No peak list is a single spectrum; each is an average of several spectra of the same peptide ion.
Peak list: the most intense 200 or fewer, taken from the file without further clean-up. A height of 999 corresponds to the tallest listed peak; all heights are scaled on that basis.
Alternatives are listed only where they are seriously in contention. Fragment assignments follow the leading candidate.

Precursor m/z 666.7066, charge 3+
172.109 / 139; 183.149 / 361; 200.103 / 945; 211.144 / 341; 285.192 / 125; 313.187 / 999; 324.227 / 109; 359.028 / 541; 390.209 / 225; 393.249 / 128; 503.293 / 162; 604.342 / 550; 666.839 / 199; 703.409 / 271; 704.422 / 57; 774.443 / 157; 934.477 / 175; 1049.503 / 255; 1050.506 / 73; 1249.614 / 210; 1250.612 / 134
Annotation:
* 390.209 = y3 +TNR
* 503.293 = y4 +I
* 604.342 = y5 +T
* 703.409 = y6 +V
* 774.443 = y7 +A
* 934.477 = y8 +C[Carbamidomethyl]
* 1049.503 = y9 +D
* 1249.614 = y11 +SL
* 200.103 = b2 +[Carbamyl]-GV
* 313.187 = b3 +L
* 172.109 = a2
* 285.192 = a3
* 183.149 = LP-CO internal
* 211.144 = LP internal
* 324.227 = LLP internal
* 704.422 = y6 iso1
* 1050.506 = y9 iso1
* 1250.612 = y11 iso1
Proposed sequence: [Carbamyl]-GVLLPLLSLDC[Carbamidomethyl]AVTITNR - 0.99
Chemical formula: C87H152N24O27S
Monoisotopic mass: 1997.0979 Da
Cleavages seen: 10 of 17
Protein match: Shikimate dehydrogenase (NADP(+)) (aroE, P15770)
Taxon: Escherichia coli

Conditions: This sample is of Escherichia coli origin. Fragmentation technique: HCD.